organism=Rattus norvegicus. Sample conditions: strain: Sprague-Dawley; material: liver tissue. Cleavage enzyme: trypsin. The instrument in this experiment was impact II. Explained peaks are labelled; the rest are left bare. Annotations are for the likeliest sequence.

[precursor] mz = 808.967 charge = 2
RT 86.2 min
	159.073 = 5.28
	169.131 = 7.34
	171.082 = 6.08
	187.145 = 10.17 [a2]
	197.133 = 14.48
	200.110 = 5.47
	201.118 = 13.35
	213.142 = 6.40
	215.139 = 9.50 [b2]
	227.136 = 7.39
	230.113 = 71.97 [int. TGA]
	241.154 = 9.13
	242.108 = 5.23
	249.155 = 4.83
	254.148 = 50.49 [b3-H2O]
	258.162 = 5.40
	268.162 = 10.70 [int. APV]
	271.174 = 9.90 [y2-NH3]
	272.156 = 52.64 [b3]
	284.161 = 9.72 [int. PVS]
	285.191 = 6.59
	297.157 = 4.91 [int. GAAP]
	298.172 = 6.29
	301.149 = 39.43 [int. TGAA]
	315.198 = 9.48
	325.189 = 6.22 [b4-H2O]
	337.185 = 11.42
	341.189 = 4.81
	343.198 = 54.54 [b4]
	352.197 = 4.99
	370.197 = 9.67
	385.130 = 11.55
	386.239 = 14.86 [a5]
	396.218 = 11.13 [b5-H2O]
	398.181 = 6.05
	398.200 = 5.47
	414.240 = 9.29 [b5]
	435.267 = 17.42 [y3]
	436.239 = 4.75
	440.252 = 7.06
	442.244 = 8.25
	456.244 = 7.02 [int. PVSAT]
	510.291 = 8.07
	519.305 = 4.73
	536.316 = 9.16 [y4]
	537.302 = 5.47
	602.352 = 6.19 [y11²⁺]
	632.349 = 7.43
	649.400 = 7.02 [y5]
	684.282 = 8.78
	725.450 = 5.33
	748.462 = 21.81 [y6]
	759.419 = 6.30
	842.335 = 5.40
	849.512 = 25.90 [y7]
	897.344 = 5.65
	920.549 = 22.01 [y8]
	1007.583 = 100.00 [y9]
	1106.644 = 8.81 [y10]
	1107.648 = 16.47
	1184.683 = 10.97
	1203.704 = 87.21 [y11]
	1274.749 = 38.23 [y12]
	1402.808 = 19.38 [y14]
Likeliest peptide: ITGAAPVSATVLTFLR - very strong, 99%
Modified residues: none
Chemical formula: C74H125N19O21
Share of listed intensity explained: 73%
Bonds covered: 12 of 15
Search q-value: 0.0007
Measured neutral mass: 1615.919 Da
Order taken from the database: I1-T2, F14-R16